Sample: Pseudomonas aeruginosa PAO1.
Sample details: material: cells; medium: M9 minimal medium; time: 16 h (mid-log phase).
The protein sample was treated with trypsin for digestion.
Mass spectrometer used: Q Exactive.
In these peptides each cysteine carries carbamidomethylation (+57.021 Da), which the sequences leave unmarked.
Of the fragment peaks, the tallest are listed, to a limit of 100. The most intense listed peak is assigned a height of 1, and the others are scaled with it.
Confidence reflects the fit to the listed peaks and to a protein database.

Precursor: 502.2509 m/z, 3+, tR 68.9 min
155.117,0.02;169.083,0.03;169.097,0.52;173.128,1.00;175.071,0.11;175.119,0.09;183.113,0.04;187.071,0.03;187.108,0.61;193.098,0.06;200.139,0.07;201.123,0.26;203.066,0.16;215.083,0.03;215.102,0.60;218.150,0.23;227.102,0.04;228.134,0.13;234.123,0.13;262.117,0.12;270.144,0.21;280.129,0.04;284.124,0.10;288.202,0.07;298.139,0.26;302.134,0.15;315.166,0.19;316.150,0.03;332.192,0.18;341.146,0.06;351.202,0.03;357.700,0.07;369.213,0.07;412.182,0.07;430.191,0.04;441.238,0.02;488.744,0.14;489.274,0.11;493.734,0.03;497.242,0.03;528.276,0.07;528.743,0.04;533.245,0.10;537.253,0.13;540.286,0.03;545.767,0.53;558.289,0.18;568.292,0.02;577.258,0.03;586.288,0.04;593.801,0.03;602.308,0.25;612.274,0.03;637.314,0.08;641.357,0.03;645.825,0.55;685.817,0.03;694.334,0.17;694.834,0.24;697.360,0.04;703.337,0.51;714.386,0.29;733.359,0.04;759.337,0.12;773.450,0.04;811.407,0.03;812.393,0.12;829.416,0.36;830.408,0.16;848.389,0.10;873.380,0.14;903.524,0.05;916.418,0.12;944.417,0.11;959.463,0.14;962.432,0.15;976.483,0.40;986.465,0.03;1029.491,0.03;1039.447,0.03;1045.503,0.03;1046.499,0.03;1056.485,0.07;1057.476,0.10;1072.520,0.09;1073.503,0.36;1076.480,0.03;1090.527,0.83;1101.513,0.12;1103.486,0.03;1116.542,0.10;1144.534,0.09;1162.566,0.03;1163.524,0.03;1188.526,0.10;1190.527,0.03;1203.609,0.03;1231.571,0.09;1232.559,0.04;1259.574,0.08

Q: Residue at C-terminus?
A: Lysine, K.

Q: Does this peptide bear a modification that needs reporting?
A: Nope.

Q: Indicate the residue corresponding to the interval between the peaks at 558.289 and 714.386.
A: With a residue mass of 156.101, arginine (R) matches the gap of 156.097.

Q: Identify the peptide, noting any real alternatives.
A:
  VDSINFDRPENAK (99%)

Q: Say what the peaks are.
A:
218.15: y2
332.19: y3
558.29: y5
714.39: y6
357.70: y6(2+)
829.42: y7
976.48: y8
488.74: y8(2+)
1090.53: y9
545.77: y9(2+)
1203.61: y10
602.31: y10(2+)
645.83: y11(2+)
703.34: y12(2+)
215.10: b2
302.13: b3
200.14: y2-H2O
201.12: y2-NH3
315.17: y3-NH3
697.36: y6-NH3
811.41: y7-H2O
812.39: y7-NH3
959.46: y8-NH3
1072.52: y9-H2O
1073.50: y9-NH3
537.25: y9-NH3(2+)
593.80: y10-NH3(2+)
637.31: y11-NH3(2+)
694.33: y12-H2O(2+)
284.12: b3-H2O
187.11: a2
175.07: internal DS-CO
203.07: internal DS
227.10: internal PE
228.13: internal IN
234.12: internal NF-CO
262.12: internal NF
298.14: internal DSI-H2O
316.15: internal DSI
341.15: internal PEN
412.18: internal PENA
430.19: internal DSIN
497.24: internal RPEN
533.25: internal NFDR
694.83: y12-H2O(2+) iso1

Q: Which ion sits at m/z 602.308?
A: You are looking at y10(2+) at m/z 602.308, which corresponds to the last 10 residues (INFDRPENAK), charge 2+.

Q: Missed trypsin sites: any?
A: Missed sites: 0.

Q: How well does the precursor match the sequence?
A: Referenced to the computed m/z of 502.2512, the error is -0.6 ppm.